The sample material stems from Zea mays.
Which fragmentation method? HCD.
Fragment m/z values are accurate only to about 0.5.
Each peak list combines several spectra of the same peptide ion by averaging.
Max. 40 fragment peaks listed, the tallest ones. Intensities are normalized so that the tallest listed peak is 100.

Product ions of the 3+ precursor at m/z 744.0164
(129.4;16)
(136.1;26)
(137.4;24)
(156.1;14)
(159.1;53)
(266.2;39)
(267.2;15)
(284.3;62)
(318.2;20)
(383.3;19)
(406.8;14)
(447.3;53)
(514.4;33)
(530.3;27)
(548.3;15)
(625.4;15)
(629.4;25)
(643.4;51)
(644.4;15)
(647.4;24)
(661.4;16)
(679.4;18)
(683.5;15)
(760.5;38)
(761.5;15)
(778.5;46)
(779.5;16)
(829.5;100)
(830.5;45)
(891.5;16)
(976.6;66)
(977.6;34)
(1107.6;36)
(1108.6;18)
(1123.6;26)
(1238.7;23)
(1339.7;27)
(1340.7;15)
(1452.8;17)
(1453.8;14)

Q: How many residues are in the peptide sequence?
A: 18 residues.

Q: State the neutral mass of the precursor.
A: The expression (m/z − 1.00728) × 3 evaluates to 2229.027 Da.

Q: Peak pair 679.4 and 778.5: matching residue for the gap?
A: The interval measures 99.1 and matches valine (V), residue mass 99.1.

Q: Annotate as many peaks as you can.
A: 829.5 y6+, 976.6 y7+, 284.3 y2+, 159.1 immonium W, 447.3 y10+++, 643.4 y5+, 778.5 b7+, 830.5 y6+ 13C, 266.2 y2-H2O+, 760.5 b7-H2O+, 1107.6 b10+, 977.6 y7+ 13C, 514.4 y4+, 1339.7 y10+, 1123.6 y8+, 136.1 immonium Y, 1238.7 y9+, 383.3 y3+, 679.4 b6+, 1108.6 b10+ 13C, 1452.8 y11+, 891.5 b8+ or y14++, 661.4 b6-H2O+ or y10-H2O++, 779.5 b7+ 13C, 1340.7 y10+ 13C, 625.4 y5-H2O+, 644.4 y5+ 13C, 761.5 b7-H2O+ 13C, 1453.8 y11+ 13C

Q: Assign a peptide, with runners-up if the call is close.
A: MPGYETVLTDFFWEMVHK
Posterior probability: 99%
Runners-up: n/a

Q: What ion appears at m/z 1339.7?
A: m/z 1339.7 is identified as y10+, representing the last 10 residues (TDFFWEMVHK), charge 1+.

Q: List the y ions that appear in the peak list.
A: y2, y3, y4, y5, y6, y7, y8, y9, y10 and y11.

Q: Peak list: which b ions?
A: b6, b7 and b10.

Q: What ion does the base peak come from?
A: Identity of m/z 829.5: y6+ - the last 6 residues (WEMVHK), charge 1+.